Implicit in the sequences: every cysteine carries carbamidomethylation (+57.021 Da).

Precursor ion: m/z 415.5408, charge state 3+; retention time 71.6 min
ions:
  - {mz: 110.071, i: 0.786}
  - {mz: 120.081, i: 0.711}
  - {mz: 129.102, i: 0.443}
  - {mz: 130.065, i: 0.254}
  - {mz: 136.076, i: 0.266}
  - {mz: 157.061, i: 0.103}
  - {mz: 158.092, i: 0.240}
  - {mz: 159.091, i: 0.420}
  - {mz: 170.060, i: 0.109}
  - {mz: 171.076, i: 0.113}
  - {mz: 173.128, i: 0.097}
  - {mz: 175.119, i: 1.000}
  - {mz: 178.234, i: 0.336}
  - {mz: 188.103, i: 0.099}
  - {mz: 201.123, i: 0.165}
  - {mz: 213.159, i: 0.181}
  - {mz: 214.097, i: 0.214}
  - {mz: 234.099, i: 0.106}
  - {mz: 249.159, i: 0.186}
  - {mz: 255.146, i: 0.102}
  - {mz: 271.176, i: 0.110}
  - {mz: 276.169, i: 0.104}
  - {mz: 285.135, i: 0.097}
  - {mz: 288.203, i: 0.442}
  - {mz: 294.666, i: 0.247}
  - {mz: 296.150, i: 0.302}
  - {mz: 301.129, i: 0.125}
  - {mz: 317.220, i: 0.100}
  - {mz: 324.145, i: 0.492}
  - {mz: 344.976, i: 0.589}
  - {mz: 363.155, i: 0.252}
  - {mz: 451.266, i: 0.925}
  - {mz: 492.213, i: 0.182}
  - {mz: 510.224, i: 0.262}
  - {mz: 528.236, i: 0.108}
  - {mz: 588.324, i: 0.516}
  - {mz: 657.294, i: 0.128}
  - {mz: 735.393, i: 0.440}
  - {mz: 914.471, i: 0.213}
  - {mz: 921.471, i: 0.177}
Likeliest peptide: HWWFHYLR [0.99]
Theoretical neutral mass: 1243.6039 Da
Bond coverage: 6 of 7
Taxon: Homo sapiens
Cleavage: one end was not made by the enzyme
Ions assigned: y1 at 175.119 | y2 at 288.203 | y3 at 451.266 | y4 at 588.324 | y4 2+ at 294.666 | y5 at 735.393 | y6 at 921.471 | b2 at 324.145 | b3 at 510.224 | b4 at 657.294 | y1-NH3 at 158.092 | y2-NH3 at 271.176 | b3-H2O at 492.213 | a2 at 296.150 | int FH at 285.135 | int HY at 301.129 | immonium H at 110.071 | immonium F at 120.081 | immonium Y at 136.076 | immonium W at 159.091

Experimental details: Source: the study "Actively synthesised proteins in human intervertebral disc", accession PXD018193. The sample was taken from Homo sapiens. Proteins were subjected to digestion with trypsin. The mass spectrometer used was Orbitrap Fusion Lumos, with HCD as the fragmentation method.